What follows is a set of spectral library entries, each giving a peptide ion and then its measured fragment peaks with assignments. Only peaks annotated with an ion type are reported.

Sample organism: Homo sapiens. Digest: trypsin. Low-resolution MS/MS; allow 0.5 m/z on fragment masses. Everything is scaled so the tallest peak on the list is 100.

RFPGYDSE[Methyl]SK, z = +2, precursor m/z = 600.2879
> 216.19 4 <y2-H2O>;
> 234.01 13 <y2>;
> 287.25 4 <b2-NH3>;
> 446.29 8 <y4-H2O>;
> 464.37 62 <y4>;
> 465.53 14 <y4 isotope>;
> 527.28 5 <b9++>;
> 591.38 54 <p-H2O++>;
> 719.45 10 <b6-NH3>;
> 736.34 100 <b6>;
> 737.36 33 <b6 isotope>;
> 823.53 12 <b7>;
> 878.54 6 <y8-H2O>;
> 896.38 18 <y8>;
> 948.48 5 <b8-H2O>;
> 966.32 24 <b8>;
> 1043.44 5 <y9>;
> 1053.46 29 <b9>;
> 1054.47 14 <b9 isotope>
Posterior probability: 90%